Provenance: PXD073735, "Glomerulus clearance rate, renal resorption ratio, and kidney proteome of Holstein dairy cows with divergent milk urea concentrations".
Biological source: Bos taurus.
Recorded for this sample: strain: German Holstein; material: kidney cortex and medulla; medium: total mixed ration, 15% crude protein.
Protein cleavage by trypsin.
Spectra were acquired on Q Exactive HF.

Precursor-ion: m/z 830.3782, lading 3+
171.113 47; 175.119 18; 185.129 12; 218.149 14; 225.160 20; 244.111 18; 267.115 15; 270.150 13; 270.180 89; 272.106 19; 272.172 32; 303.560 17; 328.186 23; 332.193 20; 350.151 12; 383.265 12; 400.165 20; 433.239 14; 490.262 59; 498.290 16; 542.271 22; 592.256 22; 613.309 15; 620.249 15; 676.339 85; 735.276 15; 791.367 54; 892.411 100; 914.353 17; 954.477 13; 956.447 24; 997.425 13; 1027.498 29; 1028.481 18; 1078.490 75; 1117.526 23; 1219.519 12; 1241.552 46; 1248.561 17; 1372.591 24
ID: GIVLDPC(pam)QGYMYWTDWGTNAK
Match probability: 0.99
Formula: C113H161N27O33S2
Calculated mass: 2488.1192 Da
Error: -2.6 ppm
Explained intensity: 72%
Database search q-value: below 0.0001
Source protein: Low-density lipoprotein receptor-related protein 2 (LRP2, F1N6H1)
Protein's organism: Bos taurus
Measured neutral mass: 2488.113 Da
Fragment annotation: b2 at 171.113 | y2 at 218.149 | int. PC(pam)-CO at 244.111 | b3 at 270.180 | int. PC(pam) at 272.106 | int. VLD at 328.186 | y3 at 332.193 | int. YW at 350.151 | b4 at 383.265 | int. PC(pam)Q at 400.165 | y4 at 433.239 | y5 at 490.262 | b5 at 498.290 | int. PC(pam)QGY at 620.249 | y6 at 676.339 | y7 at 791.367 | y8 at 892.411 | b9 at 954.477 | y9 at 1078.490 | b10 at 1117.526 | y10 at 1241.552 | b11 at 1248.561 | y11 at 1372.591